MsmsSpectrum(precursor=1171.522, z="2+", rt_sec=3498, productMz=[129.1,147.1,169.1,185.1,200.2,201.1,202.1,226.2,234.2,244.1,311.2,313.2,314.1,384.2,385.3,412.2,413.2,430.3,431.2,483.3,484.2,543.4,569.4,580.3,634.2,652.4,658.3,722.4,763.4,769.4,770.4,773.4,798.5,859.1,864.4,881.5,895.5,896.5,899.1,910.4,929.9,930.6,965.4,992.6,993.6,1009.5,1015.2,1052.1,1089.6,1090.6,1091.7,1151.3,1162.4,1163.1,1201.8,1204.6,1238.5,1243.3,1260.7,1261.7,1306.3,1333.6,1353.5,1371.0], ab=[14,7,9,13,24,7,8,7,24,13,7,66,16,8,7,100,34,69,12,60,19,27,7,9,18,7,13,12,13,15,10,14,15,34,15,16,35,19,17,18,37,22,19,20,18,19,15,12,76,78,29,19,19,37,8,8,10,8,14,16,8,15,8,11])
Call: KGGEFDEFVNDDTDDDLPVSK
Conf.: high
Chemical formula: C100H148N24O41 | Calculated mass: 2341.0234 Da | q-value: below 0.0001 | Species: Mus musculus
Fragment matches: 412.2 y4-H2O; 430.3 y4; 413.2 y4-H2O iso1; 543.4 y5; 234.2 y2; 992.6 b9-NH3; 1162.4 parent-H2O 2+; 1009.5 b9; 634.2 b6; 910.4 b8; 1333.6 y12; 129.1 y1-H2O; 773.4 y7; 763.4 b7; 658.3 y6 or y12-H2O 2+; 431.2 y4 iso1; 1238.5 b11; 169.1 b2-NH3; 1353.5 b12; 147.1 y1; 226.2 b3-NH3

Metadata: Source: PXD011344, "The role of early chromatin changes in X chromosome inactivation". Species sampled: Mus musculus. Sample conditions: strain: TX1072 female embryonic stem cell line or derived clone; material: embryonic stem cell nuclear extract; extract: anti-FLAG immunoprecipitation, on-bead digest. Enzymatic digestion was performed using trypsin. These are HCD spectra acquired on Orbitrap Fusion. Low-resolution MS/MS; allow 0.5 m/z on fragment masses.